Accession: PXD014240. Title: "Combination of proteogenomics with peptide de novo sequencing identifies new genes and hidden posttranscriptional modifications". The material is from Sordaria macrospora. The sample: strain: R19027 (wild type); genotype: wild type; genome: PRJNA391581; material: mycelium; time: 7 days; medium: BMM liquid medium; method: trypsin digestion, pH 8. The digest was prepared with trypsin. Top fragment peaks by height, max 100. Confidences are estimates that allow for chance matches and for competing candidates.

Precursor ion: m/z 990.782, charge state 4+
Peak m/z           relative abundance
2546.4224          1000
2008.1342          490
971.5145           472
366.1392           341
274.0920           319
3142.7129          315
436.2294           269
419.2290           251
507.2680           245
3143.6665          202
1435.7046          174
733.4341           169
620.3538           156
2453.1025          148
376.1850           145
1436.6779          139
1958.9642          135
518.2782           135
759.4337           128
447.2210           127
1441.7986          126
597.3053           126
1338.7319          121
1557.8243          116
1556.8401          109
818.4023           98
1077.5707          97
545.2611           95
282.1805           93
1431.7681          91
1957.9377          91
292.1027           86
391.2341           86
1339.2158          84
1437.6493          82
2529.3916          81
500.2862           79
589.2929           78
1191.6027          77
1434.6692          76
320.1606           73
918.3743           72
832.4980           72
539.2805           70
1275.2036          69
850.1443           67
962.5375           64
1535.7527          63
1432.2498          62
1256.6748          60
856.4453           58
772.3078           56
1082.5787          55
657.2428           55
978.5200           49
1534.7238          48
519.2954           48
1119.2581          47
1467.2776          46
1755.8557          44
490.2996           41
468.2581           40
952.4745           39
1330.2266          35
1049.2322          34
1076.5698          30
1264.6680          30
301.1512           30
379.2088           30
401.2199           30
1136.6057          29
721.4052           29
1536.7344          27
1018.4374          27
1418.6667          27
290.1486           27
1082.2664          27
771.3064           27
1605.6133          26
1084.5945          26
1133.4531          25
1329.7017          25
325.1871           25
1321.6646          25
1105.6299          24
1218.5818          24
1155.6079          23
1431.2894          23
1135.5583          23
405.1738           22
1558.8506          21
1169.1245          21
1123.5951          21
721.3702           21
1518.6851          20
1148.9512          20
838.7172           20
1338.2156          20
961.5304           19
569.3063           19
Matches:
#1 DIFAAAQTPIAWEPINVDPILKN(deam)GKTAIPDAAIESIR, 0.90
Formula: C180H287N45O55; Share of listed intensity explained: 43%; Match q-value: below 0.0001; Organism: Sordaria macrospora; Precursor neutral mass: 3959.099 Da
Peaks accounted for: 759.4337 y7, 971.5145 y9, 1084.5945 y10, 1256.6748 y12, 1441.7986 y14, 721.4052 y14 2+, 1556.8401 y15, 2008.1342 y19, 2546.4224 y24, 1338.2156 y25 2+, 1431.2894 y26 2+, 3142.7129 y29, 376.1850 b3, 447.2210 b4, 589.2929 b6, 818.4023 b8, 856.4453 y8-H2O, 569.3063 y11-H2O 2+, 2529.3916 y24-NH3, 1329.7017 y25-NH3 2+, 419.2290 a4, 282.1805 internal PIA, 290.1486 internal FAA, 301.1512 internal AQT, 325.1871 internal PIN, 468.2581 internal PIAW, 539.2805 internal PINVD, 597.3053 internal PIAWE